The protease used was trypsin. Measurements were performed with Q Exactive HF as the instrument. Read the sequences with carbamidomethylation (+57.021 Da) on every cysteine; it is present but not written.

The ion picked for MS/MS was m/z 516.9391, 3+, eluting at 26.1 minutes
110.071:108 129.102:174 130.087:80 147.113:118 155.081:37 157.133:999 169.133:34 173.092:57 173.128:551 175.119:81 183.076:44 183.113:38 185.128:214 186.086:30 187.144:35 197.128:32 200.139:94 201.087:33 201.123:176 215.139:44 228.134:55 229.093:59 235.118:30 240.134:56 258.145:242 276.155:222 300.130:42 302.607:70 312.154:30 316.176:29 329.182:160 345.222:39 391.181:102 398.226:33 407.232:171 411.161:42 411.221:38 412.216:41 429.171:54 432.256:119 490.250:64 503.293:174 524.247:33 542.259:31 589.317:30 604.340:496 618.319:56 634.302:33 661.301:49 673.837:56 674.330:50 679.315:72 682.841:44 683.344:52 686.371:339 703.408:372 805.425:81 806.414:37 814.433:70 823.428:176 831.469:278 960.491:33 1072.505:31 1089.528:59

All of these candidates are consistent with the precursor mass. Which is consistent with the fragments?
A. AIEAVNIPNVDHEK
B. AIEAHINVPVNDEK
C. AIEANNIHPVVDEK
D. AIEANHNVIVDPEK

C, sequence AIEANNIHPVVDEK.

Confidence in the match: confident
Marked peaks: 147.113 y1, 276.155 y2, 391.181 y3, 490.250 y4, 589.317 y5, 686.371 y6, 823.428 y7, 412.216 y7++, 618.319 y11++, 682.841 y12++, 185.128 b2, 960.491 b9, 129.102 y1-H2O, 130.087 y1-NH3, 258.145 y2-H2O, 805.425 y7-H2O, 673.837 y12-H2O++, 674.330 y12-NH3++, 157.133 a2, 169.133 PV-CO internal, 173.092 EA-CO internal, 183.076 EA-H2O internal, 186.086 AN internal, 197.128 PV internal, 200.139 NI-CO internal, 201.087 EA internal, 228.134 NI internal, 229.093 NN internal, 235.118 HP internal, 300.130 ANN internal, 411.221 PVVD internal, 429.171 EANN internal, 110.071 immonium H, 683.344 y12++ M+1